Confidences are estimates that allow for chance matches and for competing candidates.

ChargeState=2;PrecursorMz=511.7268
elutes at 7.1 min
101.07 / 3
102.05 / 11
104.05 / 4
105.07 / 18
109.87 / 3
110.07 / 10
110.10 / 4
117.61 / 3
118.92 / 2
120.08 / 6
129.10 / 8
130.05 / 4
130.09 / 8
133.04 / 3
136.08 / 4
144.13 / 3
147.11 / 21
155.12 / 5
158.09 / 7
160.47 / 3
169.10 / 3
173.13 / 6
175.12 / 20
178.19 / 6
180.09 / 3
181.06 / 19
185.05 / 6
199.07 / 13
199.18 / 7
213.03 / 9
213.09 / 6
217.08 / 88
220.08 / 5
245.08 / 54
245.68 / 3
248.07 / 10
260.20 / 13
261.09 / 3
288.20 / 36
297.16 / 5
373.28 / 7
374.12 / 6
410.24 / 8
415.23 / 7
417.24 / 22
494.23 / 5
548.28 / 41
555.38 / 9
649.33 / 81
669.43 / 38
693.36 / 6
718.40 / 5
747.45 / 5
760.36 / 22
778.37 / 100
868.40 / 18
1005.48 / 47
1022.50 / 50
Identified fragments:
* 778.37 = y6
* 217.08 = a2
* 649.33 = y5
* 245.08 = b2
* 548.28 = y4
* 288.20 = y2
* 760.36 = y6-H2O
* 417.24 = y3
* 175.12 = y1
* 102.05 = imm(E)
* 158.09 = y1-NH3
* 374.12 = b3
* 104.05 = imm(M)
Peptide call: DEETMELR, probability 0.99
PTMs: none
Calculated monoisotopic mass: 1021.4386 Da
Precursor mass error: +0.4 ppm
Bonds covered: 6 of 7
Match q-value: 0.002
Residues whose order the peaks leave open: D1-E2

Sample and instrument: Protease: trypsin. Which instrument? Orbitrap Fusion Lumos.